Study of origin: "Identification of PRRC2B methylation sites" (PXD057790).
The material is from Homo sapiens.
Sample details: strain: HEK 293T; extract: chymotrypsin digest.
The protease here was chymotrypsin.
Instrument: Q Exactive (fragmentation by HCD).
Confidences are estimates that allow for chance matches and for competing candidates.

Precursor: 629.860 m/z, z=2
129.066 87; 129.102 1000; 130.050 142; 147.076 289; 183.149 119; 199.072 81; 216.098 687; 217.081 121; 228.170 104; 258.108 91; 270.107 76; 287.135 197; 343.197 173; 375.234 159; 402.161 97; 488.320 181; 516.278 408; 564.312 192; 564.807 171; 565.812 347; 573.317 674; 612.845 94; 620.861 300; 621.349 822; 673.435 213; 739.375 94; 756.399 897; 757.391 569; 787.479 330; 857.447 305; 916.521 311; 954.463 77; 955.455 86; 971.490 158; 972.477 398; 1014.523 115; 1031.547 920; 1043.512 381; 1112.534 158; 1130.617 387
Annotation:
m/z 1031.547: y9
m/z 621.349: parent-NH3(2+)
m/z 516.278: y9(2+)
m/z 1130.617: y10
m/z 565.812: y10(2+)
m/z 787.479: y7
m/z 916.521: y8
m/z 673.435: y6
m/z 564.312: b10(2+)
m/z 488.320: y4
m/z 343.197: b3
m/z 375.234: y3
m/z 1014.523: y9-NH3
m/z 228.170: b2
ID: KVDENGKISRL
Confidence in the match: 99%
Modifications: none
Monoisotopic mass: 1257.7041 Da
Intensity explained: 39%
Protein's organism: Homo sapiens
Measured neutral mass: 1257.705 Da
Residues whose order the peaks leave open: G6-K7, S9-R10